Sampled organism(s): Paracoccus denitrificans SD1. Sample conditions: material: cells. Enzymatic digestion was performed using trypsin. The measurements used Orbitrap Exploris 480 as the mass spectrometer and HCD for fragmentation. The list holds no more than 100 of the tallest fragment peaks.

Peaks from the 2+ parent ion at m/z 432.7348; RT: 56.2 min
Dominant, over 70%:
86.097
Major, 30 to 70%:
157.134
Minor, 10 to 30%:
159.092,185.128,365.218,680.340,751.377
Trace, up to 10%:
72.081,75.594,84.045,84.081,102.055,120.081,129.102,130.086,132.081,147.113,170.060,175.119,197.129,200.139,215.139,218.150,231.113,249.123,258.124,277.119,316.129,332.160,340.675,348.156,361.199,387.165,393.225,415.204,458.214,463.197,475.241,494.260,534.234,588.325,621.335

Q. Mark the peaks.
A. imm E-H2O = 84.045, imm K-NH3 = 84.081, imm L/I = 86.097, imm E = 102.055, imm F = 120.081, y1-H2O = 129.102, y1-NH3 = 130.086, y1 = 147.113, a2 = 157.134, imm W = 159.092, b2 = 185.128, y2-H2O = 200.139, y2 = 218.150, EF-CO internal = 249.123, AW internal = 258.124, EF internal = 277.119, WE internal = 316.129, y5-NH3(2+) = 332.160, y5(2+) = 340.675, EFA internal = 348.156, y3 = 365.218, AWE internal = 387.165, WEF internal = 463.197, y4 = 494.260, AWEF internal = 534.234, y5 = 680.340, y6 = 751.377

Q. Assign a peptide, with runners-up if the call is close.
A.
1. LAWEFAK	99%

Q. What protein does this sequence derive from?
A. Methionine synthase (B12-independent) (Pden_1355, A1B1R3), residues 152 to 158.